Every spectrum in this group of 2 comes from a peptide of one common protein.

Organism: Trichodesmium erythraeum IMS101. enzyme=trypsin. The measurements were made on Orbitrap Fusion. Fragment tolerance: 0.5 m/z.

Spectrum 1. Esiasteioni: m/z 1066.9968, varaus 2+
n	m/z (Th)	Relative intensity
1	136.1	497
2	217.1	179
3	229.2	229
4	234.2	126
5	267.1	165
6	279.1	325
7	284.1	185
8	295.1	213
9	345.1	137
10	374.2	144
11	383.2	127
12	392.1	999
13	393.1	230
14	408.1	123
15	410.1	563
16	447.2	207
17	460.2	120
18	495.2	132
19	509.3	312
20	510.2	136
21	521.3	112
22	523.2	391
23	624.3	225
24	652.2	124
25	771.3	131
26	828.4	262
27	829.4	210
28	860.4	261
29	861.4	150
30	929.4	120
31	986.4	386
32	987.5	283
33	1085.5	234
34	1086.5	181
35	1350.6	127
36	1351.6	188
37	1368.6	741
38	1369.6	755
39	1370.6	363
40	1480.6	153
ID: IDYMIEPGEVGTGFDFQSK [0.99]
Ion assignments:
- b3, 392.1
- y13 M+1, 1369.6
- y13, 1368.6
- immonium Y, 136.1
- b4, 523.2
- y9, 986.4
- y4, 509.3
- y9 M+1, 987.5
- y7, 828.4
- y10, 1085.5
- b3 M+1, 393.1
- b2, 229.2
- y5, 624.3
- y13-NH3, 1351.6
- y10 M+1, 1086.5
- y2-NH3, 217.1
- y14-NH3, 1480.6
- b3-H2O, 374.2
- y3-NH3, 345.1
- y4 M+1, 510.2
- a4, 495.2
- y6, 771.3
- y13-H2O, 1350.6
- y2, 234.2
- y8, 929.4

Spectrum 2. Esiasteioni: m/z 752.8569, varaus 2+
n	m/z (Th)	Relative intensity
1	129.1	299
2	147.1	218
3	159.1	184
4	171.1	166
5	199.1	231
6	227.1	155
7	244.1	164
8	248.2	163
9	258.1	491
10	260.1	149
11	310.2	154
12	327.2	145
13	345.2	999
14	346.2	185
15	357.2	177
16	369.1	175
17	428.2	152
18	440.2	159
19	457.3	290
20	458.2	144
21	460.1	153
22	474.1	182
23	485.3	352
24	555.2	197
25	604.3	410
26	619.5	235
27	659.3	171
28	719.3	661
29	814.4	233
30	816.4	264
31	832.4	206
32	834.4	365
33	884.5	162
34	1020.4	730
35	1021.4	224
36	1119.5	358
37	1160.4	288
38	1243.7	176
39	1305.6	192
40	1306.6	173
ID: KAWVWDDSGDPTK [0.99]
Ion assignments:
- y3, 345.2
- y9, 1020.4
- y7, 719.3
- y6, 604.3
- y8, 834.4
- y10, 1119.5
- b4, 485.3
- y1-H2O, 129.1
- a4, 457.3
- b10, 1160.4
- y8-H2O, 816.4
- y9 M+1, 1021.4
- y1, 147.1
- y11, 1305.6
- immonium W, 159.1
- b3-NH3, 369.1
- y11 M+1, 1306.6
- y2, 248.2
- b7-NH3, 884.5
- y4, 460.1
- y3-H2O, 327.2

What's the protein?
Elongation factor G 2 (fusA2, Q10W80).

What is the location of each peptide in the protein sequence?
KAWVWDDSGDPTK (180-192), IDYMIEPGEVGTGFDFQSK (507-525).

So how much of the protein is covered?
32/697 residues (5%).